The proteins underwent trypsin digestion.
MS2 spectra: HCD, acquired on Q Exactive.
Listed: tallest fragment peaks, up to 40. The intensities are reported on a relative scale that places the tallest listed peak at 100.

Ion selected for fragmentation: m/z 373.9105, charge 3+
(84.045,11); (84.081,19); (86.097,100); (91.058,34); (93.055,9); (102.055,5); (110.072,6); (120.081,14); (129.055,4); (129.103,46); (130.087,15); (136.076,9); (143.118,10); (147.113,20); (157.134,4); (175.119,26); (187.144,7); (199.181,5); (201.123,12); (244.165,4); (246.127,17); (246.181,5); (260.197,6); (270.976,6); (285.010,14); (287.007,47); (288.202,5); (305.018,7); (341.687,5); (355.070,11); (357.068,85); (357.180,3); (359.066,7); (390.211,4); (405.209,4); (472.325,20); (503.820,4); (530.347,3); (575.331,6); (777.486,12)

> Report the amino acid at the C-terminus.
K = lysine.

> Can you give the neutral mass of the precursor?
M = (m/z − 1.00728) × 3 = 1118.710 Da.

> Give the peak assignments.
84.045 -> immonium Q-17, 84.081 -> immonium K-17, 86.097 -> immonium L/I, 129.103 -> y1-18, 130.087 -> y1-17, 136.076 -> immonium Y, 147.113 -> y1, 187.144 -> y3^2, 260.197 -> y2, 503.820 -> y8^2, 777.486 -> y6

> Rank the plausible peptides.
ITKYQLLLK, probability 99%

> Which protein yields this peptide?
Kalirin (KALRN, O60229, Homo sapiens), residues 1418 to 1426; number of other genes with the same peptide: 7.